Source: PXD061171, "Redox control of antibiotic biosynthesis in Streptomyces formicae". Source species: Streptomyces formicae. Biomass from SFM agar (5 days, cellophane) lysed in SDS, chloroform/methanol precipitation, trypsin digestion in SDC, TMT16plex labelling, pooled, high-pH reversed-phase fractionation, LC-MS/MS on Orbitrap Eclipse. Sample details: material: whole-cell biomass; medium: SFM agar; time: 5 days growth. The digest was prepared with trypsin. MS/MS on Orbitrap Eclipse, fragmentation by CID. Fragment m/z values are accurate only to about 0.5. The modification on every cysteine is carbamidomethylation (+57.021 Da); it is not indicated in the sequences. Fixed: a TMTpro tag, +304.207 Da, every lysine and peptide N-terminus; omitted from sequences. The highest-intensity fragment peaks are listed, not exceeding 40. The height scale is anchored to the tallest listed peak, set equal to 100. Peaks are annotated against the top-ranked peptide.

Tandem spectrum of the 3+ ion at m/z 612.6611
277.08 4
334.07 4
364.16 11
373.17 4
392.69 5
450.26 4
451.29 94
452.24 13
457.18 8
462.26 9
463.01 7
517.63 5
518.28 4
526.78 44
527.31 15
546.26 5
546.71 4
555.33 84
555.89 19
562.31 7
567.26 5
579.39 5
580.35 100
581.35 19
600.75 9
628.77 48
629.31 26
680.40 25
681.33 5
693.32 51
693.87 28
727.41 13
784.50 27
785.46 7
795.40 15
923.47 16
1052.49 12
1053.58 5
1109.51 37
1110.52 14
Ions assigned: y(3)^2 at 364.16; y(4)^2 at 392.69; y(1) at 451.29; y(1) iso1 at 452.24; y(5)^2 at 457.18; b(5)^2 at 462.26; b(6)^2 at 526.78; b(7)-18^2 at 546.26; b(7)^2 at 555.33; y(2)-18 at 562.31; b(2) at 567.26; y(2) at 580.35; y(2) iso1 at 581.35; b(8)^2 at 628.77; b(3) at 680.40; b(3) iso1 at 681.33; b(9)^2 at 693.32; y(3) at 727.41; y(4) at 784.50; y(4) iso1 at 785.46; b(4) at 795.40; b(5) at 923.47; b(6) at 1052.49; b(6) iso1 at 1053.58; b(7) at 1109.51; b(7) iso1 at 1110.52
Possible identities:
1) DFIDQEGFEK: 99%
Mods: only the fixed ones | Explained intensity: 83% | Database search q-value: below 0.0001 | Protein's organism: Streptomyces formicae | Residues whose order the peaks leave open: D1-F2